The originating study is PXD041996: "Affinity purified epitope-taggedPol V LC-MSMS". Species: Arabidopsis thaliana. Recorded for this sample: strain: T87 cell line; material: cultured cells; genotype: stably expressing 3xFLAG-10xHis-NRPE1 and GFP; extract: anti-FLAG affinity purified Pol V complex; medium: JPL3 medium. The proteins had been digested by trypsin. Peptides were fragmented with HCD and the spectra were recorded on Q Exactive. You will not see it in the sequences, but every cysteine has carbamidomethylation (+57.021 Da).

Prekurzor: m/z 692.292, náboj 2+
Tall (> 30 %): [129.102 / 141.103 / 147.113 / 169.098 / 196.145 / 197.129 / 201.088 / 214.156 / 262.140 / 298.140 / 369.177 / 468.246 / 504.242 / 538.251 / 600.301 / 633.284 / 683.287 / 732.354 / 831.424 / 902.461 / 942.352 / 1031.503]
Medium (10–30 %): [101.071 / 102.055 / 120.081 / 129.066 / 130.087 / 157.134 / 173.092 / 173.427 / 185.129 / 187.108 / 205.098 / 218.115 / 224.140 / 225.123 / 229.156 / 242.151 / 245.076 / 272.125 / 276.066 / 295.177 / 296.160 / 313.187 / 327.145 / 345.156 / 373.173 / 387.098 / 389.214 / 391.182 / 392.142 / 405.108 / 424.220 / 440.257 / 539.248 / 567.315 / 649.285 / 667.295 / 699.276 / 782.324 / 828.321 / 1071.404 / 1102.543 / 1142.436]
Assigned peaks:
m/z 147.113: y1+
m/z 262.140: y2+
m/z 391.182: y3+
m/z 538.251: y4+
m/z 667.295: y5+
m/z 782.324: y6+
m/z 942.352: y7+
m/z 1071.404: y8+
m/z 1142.436: y9+
m/z 242.151: b2+
m/z 313.187: b3+
m/z 129.102: y1-H2O+
m/z 130.087: y1-NH3+
m/z 373.173: y3-H2O+
m/z 649.285: y5-H2O+
m/z 224.140: b2-H2O+
m/z 225.123: b2-NH3+
m/z 295.177: b3-H2O+
m/z 296.160: b3-NH3+
m/z 424.220: b4-H2O+
m/z 699.276: b6-H2O+
m/z 828.321: b7-H2O+
m/z 101.071: a1+
m/z 214.156: a2+
m/z 683.287: p-H2O++
m/z 387.098: int(ECD-H2O)
m/z 405.108: int(ECD)
m/z 102.055: immonium E
m/z 120.081: immonium F
Potential peptides:
#1 QLAECDEFEDK, 99%
Formula: C57H86N14O24S
Calculated mass: 1382.5660 Da
Backbone bonds with an ion: 9 of 10
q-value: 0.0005
Residues whose order the peaks leave open: Q1-L2